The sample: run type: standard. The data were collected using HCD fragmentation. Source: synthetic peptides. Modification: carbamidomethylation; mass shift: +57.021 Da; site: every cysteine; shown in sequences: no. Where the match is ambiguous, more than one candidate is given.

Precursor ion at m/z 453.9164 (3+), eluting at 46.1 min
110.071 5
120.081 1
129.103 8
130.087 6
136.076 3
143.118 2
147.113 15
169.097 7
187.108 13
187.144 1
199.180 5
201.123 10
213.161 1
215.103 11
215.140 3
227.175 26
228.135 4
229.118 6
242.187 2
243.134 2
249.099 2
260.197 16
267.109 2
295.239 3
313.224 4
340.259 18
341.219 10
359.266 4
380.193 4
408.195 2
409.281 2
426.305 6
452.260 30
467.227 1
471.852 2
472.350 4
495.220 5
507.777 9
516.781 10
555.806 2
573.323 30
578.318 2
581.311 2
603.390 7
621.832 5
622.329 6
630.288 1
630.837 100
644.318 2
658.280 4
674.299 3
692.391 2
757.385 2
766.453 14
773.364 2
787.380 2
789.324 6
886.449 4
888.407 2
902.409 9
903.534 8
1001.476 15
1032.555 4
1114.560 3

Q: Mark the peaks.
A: imm(H) (110.071), y1-H2O (129.103), y1-NH3 (130.087), imm(Y) (136.076), y1 (147.113), a2 (187.108), DL-CO internal (201.123), LV internal (213.161), b2 (215.103), LE-CO internal (215.140), DL internal (229.118), y2-H2O (242.187), LE internal (243.134), EH-H2O internal (249.099), y2 (260.197), EH internal (267.109), y3 (359.266), LEH internal (380.193), YML internal (408.195), y7(2+) (452.260), y4 (472.350), DLEH internal (495.220), y8-H2O(2+) (507.777), y8(2+) (516.781), y9(2+) (573.323), y5 (603.390), y10-H2O(2+) (621.832), y10-NH3(2+) (622.329), y10(2+) (630.837), y6 (766.453), b8 (1001.476), y8 (1032.555)

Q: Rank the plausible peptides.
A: VDLEHYMLVLK (confidence 99%)

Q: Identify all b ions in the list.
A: b2 and b8.

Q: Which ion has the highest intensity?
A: The ion observed at m/z 630.837 is y10(2+). It represents the last 10 residues (DLEHYMLVLK), charge 2+.

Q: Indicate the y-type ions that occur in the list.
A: y1, y2, y3, y4, y5, y6, y7, y8, y9 and y10.